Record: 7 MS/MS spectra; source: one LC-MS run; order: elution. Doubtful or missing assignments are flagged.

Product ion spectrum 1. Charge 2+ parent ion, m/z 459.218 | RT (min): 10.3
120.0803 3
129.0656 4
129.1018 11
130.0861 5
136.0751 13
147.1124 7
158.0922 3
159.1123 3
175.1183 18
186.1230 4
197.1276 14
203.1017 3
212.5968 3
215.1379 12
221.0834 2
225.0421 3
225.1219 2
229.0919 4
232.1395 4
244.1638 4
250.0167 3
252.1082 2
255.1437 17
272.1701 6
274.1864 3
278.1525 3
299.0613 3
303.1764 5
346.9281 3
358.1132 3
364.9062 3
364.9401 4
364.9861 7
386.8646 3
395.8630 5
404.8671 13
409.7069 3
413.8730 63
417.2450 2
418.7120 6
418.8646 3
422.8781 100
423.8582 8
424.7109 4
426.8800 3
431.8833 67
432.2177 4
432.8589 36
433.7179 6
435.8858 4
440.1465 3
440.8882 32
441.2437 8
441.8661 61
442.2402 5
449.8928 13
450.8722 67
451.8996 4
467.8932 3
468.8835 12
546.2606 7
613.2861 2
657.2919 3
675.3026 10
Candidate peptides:
#1 EIENEAGR - 0.90
Explained intensity: 9% | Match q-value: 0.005
Fragment assignments:
120.0803 3 ?
129.0656 4 ?
129.1018 11 ?
130.0861 5 ?
136.0751 13 ?
147.1124 7 ?
158.0922 3 y1-NH3
159.1123 3 ?
175.1183 18 y1
186.1230 4 ?
197.1276 14 ?
203.1017 3 ?
212.5968 3 ?
215.1379 12 a2
221.0834 2 ?
225.0421 3 ?
225.1219 2 b2-H2O
229.0919 4 ?
232.1395 4 y2
244.1638 4 ?
250.0167 3 ?
252.1082 2 ?
255.1437 17 ?
272.1701 6 ?
274.1864 3 ?
278.1525 3 ?
299.0613 3 ?
303.1764 5 y3
346.9281 3 ?
358.1132 3 ?
364.9062 3 ?
364.9401 4 ?
364.9861 7 ?
386.8646 3 ?
395.8630 5 ?
404.8671 13 ?
409.7069 3 ?
413.8730 63 ?
417.2450 2 ?
418.7120 6 ?
418.8646 3 ?
422.8781 100 ?
423.8582 8 ?
424.7109 4 ?
426.8800 3 ?
431.8833 67 ?
432.2177 4 y4
432.8589 36 ?
433.7179 6 ?
435.8858 4 ?
440.1465 3 ?
440.8882 32 ?
441.2437 8 ?
441.8661 61 ?
442.2402 5 ?
449.8928 13 ?
450.8722 67 ?
451.8996 4 ?
467.8932 3 ?
468.8835 12 ?
546.2606 7 y5
613.2861 2 ?
657.2919 3 y6-H2O
675.3026 10 y6

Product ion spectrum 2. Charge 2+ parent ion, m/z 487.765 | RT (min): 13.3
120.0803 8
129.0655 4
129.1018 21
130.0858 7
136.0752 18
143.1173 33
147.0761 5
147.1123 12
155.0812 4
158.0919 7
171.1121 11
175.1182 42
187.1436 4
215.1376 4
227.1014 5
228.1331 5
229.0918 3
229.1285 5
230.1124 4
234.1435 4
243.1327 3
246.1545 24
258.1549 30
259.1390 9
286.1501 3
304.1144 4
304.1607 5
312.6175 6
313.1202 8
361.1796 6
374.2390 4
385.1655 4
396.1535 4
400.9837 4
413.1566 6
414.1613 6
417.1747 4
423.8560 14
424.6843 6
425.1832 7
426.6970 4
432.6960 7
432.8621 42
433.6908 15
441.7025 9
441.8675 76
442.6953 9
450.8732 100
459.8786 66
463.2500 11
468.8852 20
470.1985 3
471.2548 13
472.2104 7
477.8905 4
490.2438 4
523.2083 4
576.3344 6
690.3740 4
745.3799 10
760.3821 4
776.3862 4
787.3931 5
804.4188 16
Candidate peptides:
#1 AVNNLGTASK - 0.90
Explained intensity: 16% | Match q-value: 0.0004
Fragment assignments:
120.0803 8 ?
129.0655 4 ?
129.1018 21 y1-H2O
130.0858 7 y1-NH3
136.0752 18 ?
143.1173 33 a2
147.0761 5 ?
147.1123 12 y1
155.0812 4 ?
158.0919 7 ?
171.1121 11 b2
175.1182 42 ?
187.1436 4 ?
215.1376 4 ?
227.1014 5 ?
228.1331 5 ?
229.0918 3 ?
229.1285 5 ?
230.1124 4 ?
234.1435 4 y2
243.1327 3 ?
246.1545 24 ?
258.1549 30 ?
259.1390 9 ?
286.1501 3 ?
304.1144 4 ?
304.1607 5 ?
312.6175 6 ?
313.1202 8 ?
361.1796 6 ?
374.2390 4 ?
385.1655 4 ?
396.1535 4 ?
400.9837 4 ?
413.1566 6 ?
414.1613 6 ?
417.1747 4 ?
423.8560 14 ?
424.6843 6 ?
425.1832 7 ?
426.6970 4 ?
432.6960 7 ?
432.8621 42 ?
433.6908 15 ?
441.7025 9 ?
441.8675 76 ?
442.6953 9 ?
450.8732 100 ?
459.8786 66 ?
463.2500 11 y5
468.8852 20 ?
470.1985 3 ?
471.2548 13 ?
472.2104 7 ?
477.8905 4 ?
490.2438 4 ?
523.2083 4 ?
576.3344 6 y6
690.3740 4 y7
745.3799 10 ?
760.3821 4 ?
776.3862 4 ?
787.3931 5 y8-NH3
804.4188 16 y8

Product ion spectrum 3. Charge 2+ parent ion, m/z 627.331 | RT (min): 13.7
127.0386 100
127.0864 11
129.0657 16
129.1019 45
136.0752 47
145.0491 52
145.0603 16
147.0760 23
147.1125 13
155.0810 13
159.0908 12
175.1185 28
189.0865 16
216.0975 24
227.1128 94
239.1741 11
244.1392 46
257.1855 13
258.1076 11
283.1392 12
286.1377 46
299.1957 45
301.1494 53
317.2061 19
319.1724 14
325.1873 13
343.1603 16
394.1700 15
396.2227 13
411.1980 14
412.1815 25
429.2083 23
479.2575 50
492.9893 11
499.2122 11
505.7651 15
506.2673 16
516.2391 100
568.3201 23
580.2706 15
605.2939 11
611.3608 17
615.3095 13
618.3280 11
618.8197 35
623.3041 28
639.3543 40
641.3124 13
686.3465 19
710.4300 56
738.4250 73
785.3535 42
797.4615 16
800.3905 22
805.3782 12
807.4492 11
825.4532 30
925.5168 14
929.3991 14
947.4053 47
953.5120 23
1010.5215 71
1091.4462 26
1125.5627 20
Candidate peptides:
#1 SRPLNAVSQD(-h2o)GK - 0.85
#2 something else - 0.15
Explained intensity: 55% | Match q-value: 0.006
Fragment assignments:
127.0386 100 ?
127.0864 11 ?
129.0657 16 ?
129.1019 45 y1-H2O
136.0752 47 ?
145.0491 52 ?
145.0603 16 ?
147.0760 23 ?
147.1125 13 y1
155.0810 13 ?
159.0908 12 ?
175.1185 28 ?
189.0865 16 ?
216.0975 24 int. SQ
227.1128 94 b2-NH3
239.1741 11 ?
244.1392 46 b2
257.1855 13 ?
258.1076 11 ?
283.1392 12 y3-H2O
286.1377 46 ?
299.1957 45 ?
301.1494 53 y3
317.2061 19 ?
319.1724 14 ?
325.1873 13 int. PLN
343.1603 16 ?
394.1700 15 ?
396.2227 13 int. PLNA
411.1980 14 y4-H2O
412.1815 25 y4-NH3
429.2083 23 y4
479.2575 50 ?
492.9893 11 ?
499.2122 11 y5-NH3
505.7651 15 y10^2
506.2673 16 y10^2+i
516.2391 100 y5
568.3201 23 b5
580.2706 15 ?
605.2939 11 ?
611.3608 17 a6
615.3095 13 y6
618.3280 11 prec-H2O^2
618.8197 35 prec-NH3^2
623.3041 28 ?
639.3543 40 b6
641.3124 13 ?
686.3465 19 y7
710.4300 56 a7
738.4250 73 b7
785.3535 42 ?
797.4615 16 a8
800.3905 22 y8
805.3782 12 ?
807.4492 11 b8-H2O
825.4532 30 b8
925.5168 14 a9
929.3991 14 ?
947.4053 47 ?
953.5120 23 b9
1010.5215 71 y10
1091.4462 26 ?
1125.5627 20 ?

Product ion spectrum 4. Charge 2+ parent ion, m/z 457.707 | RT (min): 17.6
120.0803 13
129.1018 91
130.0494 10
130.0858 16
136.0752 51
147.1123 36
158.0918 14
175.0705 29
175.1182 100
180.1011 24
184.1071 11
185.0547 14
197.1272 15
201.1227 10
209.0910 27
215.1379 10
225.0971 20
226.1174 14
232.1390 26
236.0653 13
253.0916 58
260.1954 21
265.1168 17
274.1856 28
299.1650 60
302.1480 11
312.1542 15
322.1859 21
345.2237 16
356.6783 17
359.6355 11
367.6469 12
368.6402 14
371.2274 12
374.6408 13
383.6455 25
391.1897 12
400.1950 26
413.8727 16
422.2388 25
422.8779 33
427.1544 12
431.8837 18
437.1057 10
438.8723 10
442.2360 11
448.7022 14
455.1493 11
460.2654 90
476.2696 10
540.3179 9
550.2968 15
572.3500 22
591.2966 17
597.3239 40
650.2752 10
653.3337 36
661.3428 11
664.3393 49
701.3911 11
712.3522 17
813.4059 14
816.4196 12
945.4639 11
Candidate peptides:
#1 DSDHWVR - 0.99
Explained intensity: 33% | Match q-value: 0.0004
Fragment assignments:
120.0803 13 ?
129.1018 91 ?
130.0494 10 ?
130.0858 16 ?
136.0752 51 ?
147.1123 36 ?
158.0918 14 y1-NH3
175.0705 29 a2
175.1182 100 y1
180.1011 24 ?
184.1071 11 ?
185.0547 14 b2-H2O
197.1272 15 ?
201.1227 10 ?
209.0910 27 ?
215.1379 10 ?
225.0971 20 ?
226.1174 14 ?
232.1390 26 ?
236.0653 13 ?
253.0916 58 ?
260.1954 21 ?
265.1168 17 ?
274.1856 28 y2
299.1650 60 y4^2
302.1480 11 ?
312.1542 15 ?
322.1859 21 ?
345.2237 16 ?
356.6783 17 y5^2
359.6355 11 ?
367.6469 12 ?
368.6402 14 ?
371.2274 12 ?
374.6408 13 ?
383.6455 25 ?
391.1897 12 y6-H2O^2
400.1950 26 y6^2
413.8727 16 ?
422.2388 25 ?
422.8779 33 ?
427.1544 12 a4
431.8837 18 ?
437.1057 10 ?
438.8723 10 ?
442.2360 11 ?
448.7022 14 prec-H2O^2
455.1493 11 b4
460.2654 90 y3
476.2696 10 ?
540.3179 9 ?
550.2968 15 ?
572.3500 22 ?
591.2966 17 ?
597.3239 40 y4
650.2752 10 ?
653.3337 36 ?
661.3428 11 ?
664.3393 49 ?
701.3911 11 ?
712.3522 17 y5
813.4059 14 ?
816.4196 12 ?
945.4639 11 ?

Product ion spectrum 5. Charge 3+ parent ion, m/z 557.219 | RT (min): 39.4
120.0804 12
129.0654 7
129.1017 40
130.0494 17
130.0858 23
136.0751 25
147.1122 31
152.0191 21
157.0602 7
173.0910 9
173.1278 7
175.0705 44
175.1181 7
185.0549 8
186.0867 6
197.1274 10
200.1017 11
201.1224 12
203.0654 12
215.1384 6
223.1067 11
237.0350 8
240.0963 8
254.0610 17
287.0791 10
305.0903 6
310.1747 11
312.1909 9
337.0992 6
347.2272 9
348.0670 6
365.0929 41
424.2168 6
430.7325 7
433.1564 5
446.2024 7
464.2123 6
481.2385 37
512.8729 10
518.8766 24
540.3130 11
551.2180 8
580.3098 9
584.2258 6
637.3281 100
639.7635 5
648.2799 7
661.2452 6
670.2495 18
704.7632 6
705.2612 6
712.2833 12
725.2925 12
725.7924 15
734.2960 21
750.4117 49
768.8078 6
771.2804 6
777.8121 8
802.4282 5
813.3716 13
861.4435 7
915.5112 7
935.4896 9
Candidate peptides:
#1 DSGDYTITAENSSGSK and a calcium ion in place of two protons (+37.947 Da), position not fixed by the fragments - 0.40
#2 something else - 0.60
Fragment assignments:
120.0804 12 ?
129.0654 7 ?
129.1017 40 y1-H2O
130.0494 17 ?
130.0858 23 y1-NH3
136.0751 25 imm(Y)
147.1122 31 y1
152.0191 21 ?
157.0602 7 ?
173.0910 9 ?
173.1278 7 ?
175.0705 44 a2
175.1181 7 ?
185.0549 8 b2-H2O
186.0867 6 ?
197.1274 10 ?
200.1017 11 ?
201.1224 12 ?
203.0654 12 b2
215.1384 6 ?
223.1067 11 ?
237.0350 8 ?
240.0963 8 ?
254.0610 17 ?
287.0791 10 ?
305.0903 6 ?
310.1747 11 ?
312.1909 9 ?
337.0992 6 ?
347.2272 9 ?
348.0670 6 ?
365.0929 41 ?
424.2168 6 ?
430.7325 7 ?
433.1564 5 ?
446.2024 7 ?
464.2123 6 ?
481.2385 37 ?
512.8729 10 ?
518.8766 24 y15^3
540.3130 11 ?
551.2180 8 prec-H2O^3
580.3098 9 ?
584.2258 6 ?
637.3281 100 ?
639.7635 5 y12-NH3^2
648.2799 7 ?
661.2452 6 ?
670.2495 18 ?
704.7632 6 ?
705.2612 6 ?
712.2833 12 ?
725.2925 12 y14-H2O^2
725.7924 15 y14-H2O^2+i
734.2960 21 y14^2
750.4117 49 ?
768.8078 6 y15-H2O^2
771.2804 6 ?
777.8121 8 y15^2
802.4282 5 ?
813.3716 13 ?
861.4435 7 ?
915.5112 7 ?
935.4896 9 ?

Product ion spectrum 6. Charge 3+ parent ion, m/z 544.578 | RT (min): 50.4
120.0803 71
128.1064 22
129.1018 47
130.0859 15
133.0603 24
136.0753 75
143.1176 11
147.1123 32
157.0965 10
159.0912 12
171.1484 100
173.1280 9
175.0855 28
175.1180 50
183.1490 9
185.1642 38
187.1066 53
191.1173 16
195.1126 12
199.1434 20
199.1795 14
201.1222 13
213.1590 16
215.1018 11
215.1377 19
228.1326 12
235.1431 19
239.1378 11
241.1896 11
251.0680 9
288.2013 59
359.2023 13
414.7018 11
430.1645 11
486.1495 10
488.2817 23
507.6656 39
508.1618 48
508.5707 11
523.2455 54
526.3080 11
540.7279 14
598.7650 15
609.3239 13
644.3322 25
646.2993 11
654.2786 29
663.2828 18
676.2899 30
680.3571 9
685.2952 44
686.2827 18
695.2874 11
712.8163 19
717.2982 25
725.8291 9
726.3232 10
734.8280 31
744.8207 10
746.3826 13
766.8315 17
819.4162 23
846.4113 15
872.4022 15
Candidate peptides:
#1 VVESM(ox)QSTLDAEIR and a calcium ion in place of two protons (+37.947 Da), position not fixed by the fragments - 0.35
#2 something else - 0.65
Fragment assignments:
120.0803 71 ?
128.1064 22 ?
129.1018 47 ?
130.0859 15 ?
133.0603 24 ?
136.0753 75 ?
143.1176 11 ?
147.1123 32 ?
157.0965 10 ?
159.0912 12 ?
171.1484 100 a2
173.1280 9 ?
175.0855 28 ?
175.1180 50 y1
183.1490 9 ?
185.1642 38 ?
187.1066 53 ?
191.1173 16 ?
195.1126 12 ?
199.1434 20 b2
199.1795 14 ?
201.1222 13 ?
213.1590 16 ?
215.1018 11 ?
215.1377 19 ?
228.1326 12 ?
235.1431 19 ?
239.1378 11 ?
241.1896 11 ?
251.0680 9 ?
288.2013 59 y2
359.2023 13 ?
414.7018 11 ?
430.1645 11 ?
486.1495 10 ?
488.2817 23 y4
507.6656 39 ?
508.1618 48 ?
508.5707 11 ?
523.2455 54 prec-CH4SO^3
526.3080 11 ?
540.7279 14 ?
598.7650 15 ?
609.3239 13 ?
644.3322 25 ?
646.2993 11 ?
654.2786 29 ?
663.2828 18 ?
676.2899 30 ?
680.3571 9 ?
685.2952 44 y12-CH4SO^2
686.2827 18 ?
695.2874 11 ?
712.8163 19 ?
717.2982 25 y12^2
725.8291 9 ?
726.3232 10 ?
734.8280 31 y13-CH4SO^2
744.8207 10 ?
746.3826 13 ?
766.8315 17 y13^2
819.4162 23 ?
846.4113 15 ?
872.4022 15 ?

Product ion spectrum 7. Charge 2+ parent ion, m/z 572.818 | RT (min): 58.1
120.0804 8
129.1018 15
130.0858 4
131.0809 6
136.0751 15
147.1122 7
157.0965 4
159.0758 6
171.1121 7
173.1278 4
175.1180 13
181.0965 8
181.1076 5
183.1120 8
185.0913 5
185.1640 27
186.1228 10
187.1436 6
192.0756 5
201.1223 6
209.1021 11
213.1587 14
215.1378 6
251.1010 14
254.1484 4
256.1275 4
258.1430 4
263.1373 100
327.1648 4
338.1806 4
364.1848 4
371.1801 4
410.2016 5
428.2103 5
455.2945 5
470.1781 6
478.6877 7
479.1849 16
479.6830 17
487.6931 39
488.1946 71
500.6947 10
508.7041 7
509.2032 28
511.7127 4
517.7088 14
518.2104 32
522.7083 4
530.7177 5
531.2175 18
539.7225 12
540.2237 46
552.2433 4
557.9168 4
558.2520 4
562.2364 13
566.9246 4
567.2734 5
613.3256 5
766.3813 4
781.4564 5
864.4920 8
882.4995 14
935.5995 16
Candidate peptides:
#1 IGVGKPSAATPF - 0.55
#2 something else - 0.45
Fragment assignments:
120.0804 8 imm(F)
129.1018 15 ?
130.0858 4 ?
131.0809 6 ?
136.0751 15 ?
147.1122 7 ?
157.0965 4 ?
159.0758 6 ?
171.1121 7 b2
173.1278 4 ?
175.1180 13 ?
181.0965 8 ?
181.1076 5 ?
183.1120 8 ?
185.0913 5 ?
185.1640 27 ?
186.1228 10 ?
187.1436 6 ?
192.0756 5 ?
201.1223 6 ?
209.1021 11 ?
213.1587 14 ?
215.1378 6 ?
251.1010 14 ?
254.1484 4 ?
256.1275 4 ?
258.1430 4 ?
263.1373 100 y2
327.1648 4 ?
338.1806 4 ?
364.1848 4 y3
371.1801 4 ?
410.2016 5 ?
428.2103 5 ?
455.2945 5 b5
470.1781 6 ?
478.6877 7 ?
479.1849 16 ?
479.6830 17 ?
487.6931 39 ?
488.1946 71 ?
500.6947 10 ?
508.7041 7 ?
509.2032 28 ?
511.7127 4 ?
517.7088 14 ?
518.2104 32 ?
522.7083 4 ?
530.7177 5 ?
531.2175 18 ?
539.7225 12 ?
540.2237 46 ?
552.2433 4 ?
557.9168 4 ?
558.2520 4 ?
562.2364 13 ?
566.9246 4 ?
567.2734 5 ?
613.3256 5 ?
766.3813 4 ?
781.4564 5 b9
864.4920 8 b10-H2O
882.4995 14 b10
935.5995 16 ?

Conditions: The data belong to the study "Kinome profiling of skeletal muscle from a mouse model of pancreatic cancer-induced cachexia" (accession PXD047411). Sample organism: Mus musculus. Quadriceps lysate (1 mg protein) enriched on multiplexed kinase inhibitor beads, then reduced, alkylated and digested with trypsin; C18 cleanup; nanoLC C18 120-min gradient; Orbitrap data-dependent acquisition with HCD. Recorded for this sample: strain: C57BL/6J; material: quadriceps muscle; extract: multiplexed kinase inhibitor bead enrichment. Proteins were cut into peptides with trypsin. How were the spectra acquired? On Q Exactive HF, using HCD.